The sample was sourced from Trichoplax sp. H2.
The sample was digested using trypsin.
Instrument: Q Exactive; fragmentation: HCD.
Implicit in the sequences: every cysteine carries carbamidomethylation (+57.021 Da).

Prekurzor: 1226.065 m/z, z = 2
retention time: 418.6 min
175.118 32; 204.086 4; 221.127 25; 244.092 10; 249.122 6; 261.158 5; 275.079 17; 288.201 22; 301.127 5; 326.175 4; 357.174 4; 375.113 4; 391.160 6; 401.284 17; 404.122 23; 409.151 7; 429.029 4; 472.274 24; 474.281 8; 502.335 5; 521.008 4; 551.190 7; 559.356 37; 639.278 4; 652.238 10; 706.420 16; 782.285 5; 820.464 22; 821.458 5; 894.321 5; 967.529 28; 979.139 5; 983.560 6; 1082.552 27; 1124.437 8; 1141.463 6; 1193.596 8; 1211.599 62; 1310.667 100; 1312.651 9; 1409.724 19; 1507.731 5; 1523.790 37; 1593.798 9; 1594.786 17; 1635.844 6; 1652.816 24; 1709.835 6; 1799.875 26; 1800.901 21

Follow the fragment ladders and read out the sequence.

At charge 2+, a precursor m/z of 1226.065 gives a neutral mass of 2450.115 Da.

Take water plus a proton (19.018) as the start and read the y series from the C-terminus:
y1 175.118: +156.100 = R
y2 288.201: +113.083 = L/I
y3 401.284: +113.083 = L/I
y4 502.335: +101.051 = T
y5 559.356: +57.021 = G
y6 706.420: +147.064 = F
y7 820.464: +114.044 = N
y8 967.529: +147.065 = F
y9 1082.552: +115.023 = D
y10 1211.599: +129.047 = E
y11 1310.667: +99.068 = V
y12 1409.724: +99.057 = V
y14 1652.816: +243.092 = a mass that would fit D + Q, or E + N, or G + W
y15 1799.875: +147.059 = F
The whole peptide (MH+) lies 651.25 above the last y ion, matching a gap that this step does not resolve

b ladder (N-terminus first), start = proton (1.007):
b2 249.122: +248.115 = a mass that would fit F + T
b3 409.151: +160.029 = C(+57.02)
b5 652.238: +243.087 = a mass that would fit D + Q, or E + N, or G + W
b? 1141.463: +489.225 = a gap that this step does not resolve

Putting the steps together: [248.115 Da]C[243.087 Da]F[243.092 Da]VVEDFNFGTLLR. This is not a full sequence. Leu and Ile weigh the same, so both are written L.

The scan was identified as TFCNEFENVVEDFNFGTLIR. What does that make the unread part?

248.115 Da is TF, whose residues add up to 248.116.
243.087 Da is NE, whose residues add up to 243.086.
243.092 Da is EN, whose residues add up to 243.086.
The peptide's calculated mass is 2450.121 Da.

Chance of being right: 99%
Ion assignments: 1310.67 -> y11, 1211.60 -> y10, 1523.79 -> y13, 559.36 -> y5, 175.12 -> y1, 967.53 -> y8, 1082.55 -> y9, 1799.88 -> y15, 221.13 -> a2, 1652.82 -> y14, 404.12 -> internal-CNE, 288.20 -> y2, 820.46 -> y7, 1409.72 -> y12, 401.28 -> y3, 275.08 -> internal-CN, 706.42 -> y6, 244.09 -> internal-NE, 652.24 -> b5, 1193.60 -> y10-H2O, 1124.44 -> b9-NH3, 409.15 -> b3, 551.19 -> internal-FCNE, 1141.46 -> b9, 391.16 -> internal-NEF, 249.12 -> b2, 782.29 -> b6-NH3, 502.34 -> y4